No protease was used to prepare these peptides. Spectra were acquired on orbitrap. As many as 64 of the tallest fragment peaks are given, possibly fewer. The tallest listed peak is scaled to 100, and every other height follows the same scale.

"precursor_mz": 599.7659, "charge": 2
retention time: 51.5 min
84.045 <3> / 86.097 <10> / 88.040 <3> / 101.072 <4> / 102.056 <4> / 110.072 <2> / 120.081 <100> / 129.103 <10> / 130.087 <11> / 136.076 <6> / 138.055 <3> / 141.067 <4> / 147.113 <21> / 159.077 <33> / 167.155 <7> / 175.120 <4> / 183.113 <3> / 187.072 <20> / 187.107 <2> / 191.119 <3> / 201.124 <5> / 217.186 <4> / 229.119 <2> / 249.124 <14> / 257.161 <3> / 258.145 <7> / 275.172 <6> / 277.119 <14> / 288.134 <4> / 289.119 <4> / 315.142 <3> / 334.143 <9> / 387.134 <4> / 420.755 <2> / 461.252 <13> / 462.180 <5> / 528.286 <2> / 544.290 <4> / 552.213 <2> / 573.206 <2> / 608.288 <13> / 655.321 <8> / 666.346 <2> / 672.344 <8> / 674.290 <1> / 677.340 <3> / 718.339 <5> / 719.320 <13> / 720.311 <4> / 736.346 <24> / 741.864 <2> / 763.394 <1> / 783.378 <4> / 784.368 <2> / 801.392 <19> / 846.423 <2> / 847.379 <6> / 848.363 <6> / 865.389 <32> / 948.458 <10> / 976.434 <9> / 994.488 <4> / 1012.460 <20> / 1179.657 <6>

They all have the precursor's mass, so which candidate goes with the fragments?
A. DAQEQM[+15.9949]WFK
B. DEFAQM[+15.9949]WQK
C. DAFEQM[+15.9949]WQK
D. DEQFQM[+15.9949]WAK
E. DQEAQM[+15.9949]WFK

Answer: C

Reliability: 99%
Peak assignments: 84.045 imm(E-H2O), 88.040 a(1), 101.072 imm(Q), 102.056 imm(E), 120.081 imm(F), 129.103 y(1)-H2O, 130.087 y(1)-NH3, 147.113 y(1), 159.077 a(2), 187.072 b(2), 249.124 FE-CO internal, 257.161 y(2)-H2O, 258.145 y(2)-NH3, 275.172 y(2), 277.119 FE internal, 334.143 b(3), 461.252 y(3), 462.180 QM[+15.9949]W internal, 544.290 y(4)-CH4SO, 552.213 FEQM[+15.9949] internal, 608.288 y(4), 672.344 y(5)-CH4SO, 719.320 y(5)-NH3, 736.346 y(5), 801.392 y(6)-CH4SO, 847.379 y(6)-H2O, 848.363 y(6)-NH3, 865.389 y(6), 948.458 y(7)-CH4SO, 1012.460 y(7)